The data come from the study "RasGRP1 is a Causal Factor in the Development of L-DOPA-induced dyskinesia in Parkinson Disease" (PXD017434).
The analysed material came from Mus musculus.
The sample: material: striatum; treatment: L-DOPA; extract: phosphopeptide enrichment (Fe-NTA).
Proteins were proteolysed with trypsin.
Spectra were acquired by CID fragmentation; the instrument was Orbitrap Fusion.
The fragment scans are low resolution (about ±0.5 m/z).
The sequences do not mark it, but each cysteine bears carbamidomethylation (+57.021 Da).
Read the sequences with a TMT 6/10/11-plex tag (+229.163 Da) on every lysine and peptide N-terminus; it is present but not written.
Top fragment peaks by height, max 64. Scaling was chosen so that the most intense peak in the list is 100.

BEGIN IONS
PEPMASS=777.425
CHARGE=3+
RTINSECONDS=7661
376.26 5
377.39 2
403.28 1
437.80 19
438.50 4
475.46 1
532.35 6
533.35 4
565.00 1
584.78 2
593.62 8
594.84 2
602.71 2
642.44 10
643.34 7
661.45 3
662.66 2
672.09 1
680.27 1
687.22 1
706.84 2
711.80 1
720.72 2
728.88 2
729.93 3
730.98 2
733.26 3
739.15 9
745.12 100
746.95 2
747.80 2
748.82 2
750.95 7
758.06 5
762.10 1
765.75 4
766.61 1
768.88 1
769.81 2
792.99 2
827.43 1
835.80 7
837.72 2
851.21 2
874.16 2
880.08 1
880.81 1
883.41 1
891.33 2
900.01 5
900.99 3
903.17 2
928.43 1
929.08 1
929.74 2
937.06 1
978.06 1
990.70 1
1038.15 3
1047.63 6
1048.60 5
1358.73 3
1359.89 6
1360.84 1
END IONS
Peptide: MSKS(ph)PVDSSVLEGVK (0.95)
Molecular formula: C90[13C]12H176N20[15N]3O33PS | Explained intensity: 53% | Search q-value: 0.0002 | From protein: PEX5-related protein (Pex5l, Q8C437) | Neutral mass: 2329.253 Da | Residues the ladder does not order: M1-S4, P5-V6, S8-L11, G13-V14
Assigned peaks: {"376.26": "y_1", "377.39": "y_1 M+1", "532.35": "y_3", "584.78": "b_6++", "593.62": "b_7-H3PO4++", "642.44": "b_7++", "661.45": "y_4", "729.93": "b_10-H3PO4++", "745.12": "precursor-H3PO4+++", "851.21": "b_12-H3PO4++", "900.01": "b_12++", "1047.63": "y_8", "1048.60": "y_8 M+1", "1358.73": "y_11"}